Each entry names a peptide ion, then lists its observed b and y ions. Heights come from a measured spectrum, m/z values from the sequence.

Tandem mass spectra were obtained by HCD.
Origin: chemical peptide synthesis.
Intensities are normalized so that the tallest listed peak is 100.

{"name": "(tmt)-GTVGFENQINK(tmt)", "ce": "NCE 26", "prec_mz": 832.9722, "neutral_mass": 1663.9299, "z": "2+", "peaks": {"287.192": [24, "b(1)"],"376.276": [69, "y(1)"],"388.239": [45, "b(2)"],"487.308": [75, "b(3)"],"490.319": [100, "y(2)"],"544.329": [34, "b(4)"],"603.403": [46, "y(3)"],"639.356": [6, "y(9)^2"],"691.398": [37, "b(5)"],"731.461": [22, "y(4)"],"820.440": [54, "b(6)"],"845.504": [55, "y(5)"],"934.483": [25, "b(7)"],"974.547": [31, "y(6)"],"1062.542": [47, "b(8)"],"1121.615": [20, "y(7)"],"1175.626": [51, "b(9)"],"1178.637": [77, "y(8)"],"1277.705": [24, "y(9)"],"1289.669": [30, "b(10)"],"1378.753": [14, "y(10)"]}}

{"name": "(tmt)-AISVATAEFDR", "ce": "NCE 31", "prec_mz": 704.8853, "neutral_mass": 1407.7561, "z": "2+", "peaks": {"175.119": [100, "y(1)"],"290.146": [3, "y(2)"],"301.207": [54, "b(1)"],"414.291": [42, "b(2)"],"437.214": [33, "y(3)"],"501.323": [21, "b(3)"],"566.257": [4, "y(4)"],"600.392": [21, "b(4)"],"637.294": [6, "y(5)"],"671.429": [29, "b(5)"],"738.342": [7, "y(6)"],"772.477": [18, "b(6)"],"809.379": [20, "y(7)"],"843.514": [12, "b(7)"],"908.447": [10, "y(8)"],"972.556": [29, "b(8)"],"995.479": [32, "y(9)"],"1108.563": [20, "y(10)"],"1119.625": [2, "b(9)"],"1234.652": [20, "b(10)"]}}

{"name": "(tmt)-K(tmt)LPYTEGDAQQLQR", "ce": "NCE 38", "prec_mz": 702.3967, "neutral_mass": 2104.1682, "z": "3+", "peaks": {"175.119": [58, "y(1)"],"294.218": [94, "b(1)^2"],"303.178": [13, "y(2)"],"350.760": [95, "b(2)^2"],"399.286": [18, "b(3)^2"],"416.262": [14, "y(3)"],"480.818": [51, "b(4)^2"],"531.342": [30, "b(5)^2"],"544.320": [11, "y(4)"],"587.428": [42, "b(1)"],"595.863": [29, "b(6)^2"],"624.374": [10, "b(7)^2"],"672.379": [11, "y(5)"],"681.887": [100, "b(8)^2"],"700.512": [20, "b(2)"],"717.406": [32, "b(9)^2"],"743.416": [85, "y(6)"],"781.435": [27, "b(10)^2"],"845.464": [10, "b(11)^2"],"858.443": [8, "y(7)"],"902.006": [1, "b(12)^2"],"915.464": [32, "y(8)"],"960.628": [3, "b(4)"],"966.036": [5, "b(13)^2"],"1044.507": [20, "y(9)"],"1061.676": [2, "b(5)"],"1145.555": [23, "y(10)"],"1247.740": [1, "b(7)"],"1308.618": [9, "y(11)"],"1405.671": [33, "y(12)"],"1518.755": [6, "y(13)"]}}

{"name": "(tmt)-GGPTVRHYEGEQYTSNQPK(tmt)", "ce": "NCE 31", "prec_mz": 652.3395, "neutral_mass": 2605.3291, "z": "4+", "peaks": {"237.168": [15, "y(2)^2"],"376.276": [15, "y(1)"],"473.328": [100, "y(2)"],"514.262": [23, "b(12)^3"],"568.616": [8, "b(13)^3"],"669.324": [8, "b(16)^3"],"706.860": [23, "b(11)^2"],"712.010": [15, "b(17)^3"],"770.889": [54, "b(12)^2"],"852.421": [31, "b(13)^2"],"902.944": [15, "b(14)^2"],"946.460": [8, "b(15)^2"],"1003.482": [15, "b(16)^2"]}}

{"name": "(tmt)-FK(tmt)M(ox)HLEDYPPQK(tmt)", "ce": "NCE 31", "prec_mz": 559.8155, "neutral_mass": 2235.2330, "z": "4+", "peaks": {"301.197": [26, "y(3)^2"],"340.202": [3, "b(4)^3"],"349.724": [86, "y(4)^2"],"376.276": [23, "y(1)"],"377.896": [3, "b(5)^3"],"420.911": [9, "b(6)^3"],"431.255": [1, "y(5)^2"],"441.270": [1, "b(3)^2"],"459.253": [65, "b(7)^3"],"504.334": [13, "y(2)"],"509.799": [16, "b(4)^2"],"513.607": [13, "b(8)^3"],"545.958": [15, "b(9)^3"],"566.341": [9, "b(5)^2"],"601.387": [100, "y(3)"],"630.862": [6, "b(6)^2"],"688.376": [79, "b(7)^2"],"698.440": [21, "y(4)"],"769.908": [66, "b(8)^2"],"818.434": [1, "b(9)^2"],"861.503": [1, "y(5)"]}}